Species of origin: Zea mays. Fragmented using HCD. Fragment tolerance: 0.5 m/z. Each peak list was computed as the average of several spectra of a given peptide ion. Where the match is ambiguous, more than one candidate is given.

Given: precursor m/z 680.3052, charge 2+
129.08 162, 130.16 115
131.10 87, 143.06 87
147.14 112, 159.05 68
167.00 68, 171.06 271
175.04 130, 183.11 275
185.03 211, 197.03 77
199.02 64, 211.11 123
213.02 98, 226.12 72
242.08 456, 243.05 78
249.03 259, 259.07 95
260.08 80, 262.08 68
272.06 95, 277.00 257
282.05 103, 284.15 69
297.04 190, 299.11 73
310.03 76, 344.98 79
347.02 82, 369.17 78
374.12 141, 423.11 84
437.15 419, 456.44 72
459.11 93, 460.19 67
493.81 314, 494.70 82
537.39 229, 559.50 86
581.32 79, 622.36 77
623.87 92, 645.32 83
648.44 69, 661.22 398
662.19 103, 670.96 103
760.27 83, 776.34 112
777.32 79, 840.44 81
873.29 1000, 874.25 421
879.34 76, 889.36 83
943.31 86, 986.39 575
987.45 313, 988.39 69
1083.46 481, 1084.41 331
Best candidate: M[Oxidation]EPLPDGSMNPR - 0.99
Molecular formula: C55H90N16O20S2; Calculated monoisotopic mass: 1358.5959 Da; Explained intensity: 53%; Cleavages seen: 7 of 11
Peak annotations:
* 873.29 = y(8)
* 986.39 = y(9)
* 1083.46 = y(10)
* 874.25 = y(8) isotope
* 437.15 = y(8)^2+
* 661.22 = y(6)
* 1084.41 = y(10) isotope
* 493.81 = y(9)^2+
* 987.45 = y(9) isotope
* 249.03 = a(2)
* 277.00 = b(2)
* 374.12 = b(3)
* 175.04 = y(1)
* 776.34 = y(7)
* 662.19 = y(6) isotope
* 272.06 = y(2)
* 259.07 = b(2)-H2O
* 459.11 = a(4)
* 369.17 = y(3)-NH3